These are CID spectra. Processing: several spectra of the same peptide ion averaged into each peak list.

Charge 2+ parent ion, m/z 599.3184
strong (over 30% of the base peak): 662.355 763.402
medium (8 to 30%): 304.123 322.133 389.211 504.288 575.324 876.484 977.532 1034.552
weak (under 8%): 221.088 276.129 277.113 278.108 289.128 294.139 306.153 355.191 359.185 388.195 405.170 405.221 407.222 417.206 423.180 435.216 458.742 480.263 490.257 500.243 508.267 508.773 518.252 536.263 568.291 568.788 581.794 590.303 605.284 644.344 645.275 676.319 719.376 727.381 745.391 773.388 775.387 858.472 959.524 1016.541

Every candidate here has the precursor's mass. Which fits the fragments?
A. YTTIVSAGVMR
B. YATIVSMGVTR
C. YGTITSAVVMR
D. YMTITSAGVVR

YGTITSAVVMR, candidate C.

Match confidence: confident
Peak assignments: 221.09: b2, 289.13: y2-NH3, 294.14: a3, 304.12: b3-H2O, 306.15: y2, 322.13: b3, 359.19: internal TSAV, 388.20: y3-NH3, 405.22: y3, 407.22: a4, 417.21: b4-H2O, 435.22: b4, 480.26: y9-H2O²⁺, 504.29: y4, 508.27: a5, 508.77: y10-H2O²⁺, 518.25: b5-H2O, 536.26: b5, 575.32: y5, 590.30: prec-H2O²⁺, 605.28: b6-H2O, 644.34: y6-H2O, 662.36: y6, 676.32: b7-H2O, 745.39: y7-H2O, 763.40: y7, 775.39: b8-H2O, 858.47: y8-H2O, 876.48: y8, 959.52: y9-H2O, 977.53: y9, 1016.54: y10-H2O, 1034.55: y10